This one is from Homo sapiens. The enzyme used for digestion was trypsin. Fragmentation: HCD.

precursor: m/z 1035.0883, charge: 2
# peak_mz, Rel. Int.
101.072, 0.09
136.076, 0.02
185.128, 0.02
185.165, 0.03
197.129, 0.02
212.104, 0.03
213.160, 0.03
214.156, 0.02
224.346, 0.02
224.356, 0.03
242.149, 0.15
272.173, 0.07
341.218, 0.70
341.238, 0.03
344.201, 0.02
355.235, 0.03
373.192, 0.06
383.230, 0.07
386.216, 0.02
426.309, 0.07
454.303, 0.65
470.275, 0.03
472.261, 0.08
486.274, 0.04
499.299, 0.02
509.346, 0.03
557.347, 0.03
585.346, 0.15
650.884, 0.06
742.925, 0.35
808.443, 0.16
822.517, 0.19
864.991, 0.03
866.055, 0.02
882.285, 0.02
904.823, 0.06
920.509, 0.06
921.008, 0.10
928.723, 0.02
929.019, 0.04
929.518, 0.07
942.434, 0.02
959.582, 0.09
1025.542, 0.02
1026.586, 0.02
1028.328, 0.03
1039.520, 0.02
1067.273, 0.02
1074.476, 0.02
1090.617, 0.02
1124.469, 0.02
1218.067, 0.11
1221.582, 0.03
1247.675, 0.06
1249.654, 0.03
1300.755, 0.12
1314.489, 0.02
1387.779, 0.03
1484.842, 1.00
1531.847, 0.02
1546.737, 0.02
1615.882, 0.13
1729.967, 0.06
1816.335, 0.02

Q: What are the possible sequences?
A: VIQLMPSPIMHPLILNPR - high, 99%

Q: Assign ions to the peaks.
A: imm. Q (101.072), a2 (185.165), internal NP (212.104), b2 (213.160), internal IQ-CO (214.156), internal IQ (242.149), y2 (272.173), b3 (341.218), internal IQL (355.235), internal QLM (373.192), y3 (386.216), a4 (426.309), b4 (454.303), internal IQLM (486.274), y4 (499.299), a5 (557.347), b5 (585.346), y11^2 (650.884), y13^2 (742.925), y14^2 (808.443), y7 (822.517), y15^2 (864.991), y16-NH3^2 (920.509), y16-NH3^2+i (921.008), y16^2 (929.019), y16^2+i (929.518), y8 (959.582), p-NH3^2 (1026.586), y9 (1090.617), b11 (1247.675), y11 (1300.755), y12 (1387.779), y13 (1484.842), y14 (1615.882)

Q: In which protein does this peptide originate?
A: Transcription factor ETV6 (ETV6, P41212), residues 265 to 282.

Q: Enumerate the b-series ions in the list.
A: b2, b3, b4, b5 and b11.